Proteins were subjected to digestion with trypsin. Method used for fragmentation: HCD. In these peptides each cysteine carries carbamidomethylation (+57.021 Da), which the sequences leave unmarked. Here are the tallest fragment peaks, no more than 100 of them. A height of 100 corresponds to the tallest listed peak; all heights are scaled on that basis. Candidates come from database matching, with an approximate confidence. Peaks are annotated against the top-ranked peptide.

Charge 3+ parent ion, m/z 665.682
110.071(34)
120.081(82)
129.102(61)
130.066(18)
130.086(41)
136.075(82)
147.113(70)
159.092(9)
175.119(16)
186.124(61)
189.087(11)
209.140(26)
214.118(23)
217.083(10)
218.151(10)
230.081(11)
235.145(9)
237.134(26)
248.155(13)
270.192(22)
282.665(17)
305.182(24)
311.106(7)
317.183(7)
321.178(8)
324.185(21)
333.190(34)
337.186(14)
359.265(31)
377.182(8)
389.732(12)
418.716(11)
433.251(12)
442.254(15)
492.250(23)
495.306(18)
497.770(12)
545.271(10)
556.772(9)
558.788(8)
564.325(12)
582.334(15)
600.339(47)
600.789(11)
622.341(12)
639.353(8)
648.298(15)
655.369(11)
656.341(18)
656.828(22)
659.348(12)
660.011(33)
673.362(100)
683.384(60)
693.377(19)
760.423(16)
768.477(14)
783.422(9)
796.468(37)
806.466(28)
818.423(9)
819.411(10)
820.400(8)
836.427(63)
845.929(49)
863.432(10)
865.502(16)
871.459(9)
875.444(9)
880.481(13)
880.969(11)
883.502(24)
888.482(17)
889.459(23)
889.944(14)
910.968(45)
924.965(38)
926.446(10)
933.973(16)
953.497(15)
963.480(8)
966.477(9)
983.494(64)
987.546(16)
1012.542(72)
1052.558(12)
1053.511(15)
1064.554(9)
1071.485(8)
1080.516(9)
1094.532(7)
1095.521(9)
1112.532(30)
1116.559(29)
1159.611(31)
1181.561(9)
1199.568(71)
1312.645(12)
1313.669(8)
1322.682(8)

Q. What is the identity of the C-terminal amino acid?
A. K, lysine.

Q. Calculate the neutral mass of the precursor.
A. Computed: 1994.024 Da. Method: (m/z − 1.00728) × 3.

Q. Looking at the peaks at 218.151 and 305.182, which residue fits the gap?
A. The two peaks differ by 87.031; this matches serine (S), residue mass 87.032.

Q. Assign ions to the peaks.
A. 147.113 (y1 +K); 218.151 (y2 +A); 305.182 (y3 +S); 673.362 (y6 +PRD); 337.186 (y6++); 836.427 (y7 +Y); 418.716 (y7++); 983.494 (y8 +F); 492.250 (y8++); 1112.532 (y9 +E); 556.772 (y9++); 1199.568 (y10 +S); 1312.645 (y11 +L); 656.828 (y11++); 863.432 (y15++); 270.192 (b2 +RI); 495.306 (b4 +PQ); 248.155 (b4++); 582.334 (b5 +S); 683.384 (b6 +T); 796.468 (b7 +L); 883.502 (b8 +S); 442.254 (b8++); 1012.542 (b9 +E); 1159.611 (b10 +F); 1322.682 (b11 +Y); 845.929 (b14++ +PRD); 924.965 (b16++ +SA); 129.102 (y1-H2O); 130.086 (y1-NH3); 656.341 (y6-NH3); 818.423 (y7-H2O); 966.477 (y8-NH3); 1094.532 (y9-H2O); 1095.521 (y9-NH3); 1181.561 (y10-H2O); 910.968 (y16-H2O++); 175.119 (b3-H2O++); 564.325 (b5-H2O); 282.665 (b5-H2O++); 333.190 (b6-H2O++); 389.732 (b7-H2O++); 433.251 (b8-H2O++); 497.770 (b9-H2O++); 768.477 (a7); 660.011 (p-NH3+++); 189.087 (int. ST); 217.083 (int. SE); 120.081 (immonium F); 136.075 (immonium Y)

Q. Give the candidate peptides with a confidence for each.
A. RIPQSTLSEFYPRDSAK
P(correct): 0.99
Not ruled out: -

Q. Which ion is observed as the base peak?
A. m/z 673.362 = y6; the last 6 residues (PRDSAK), charge 1+.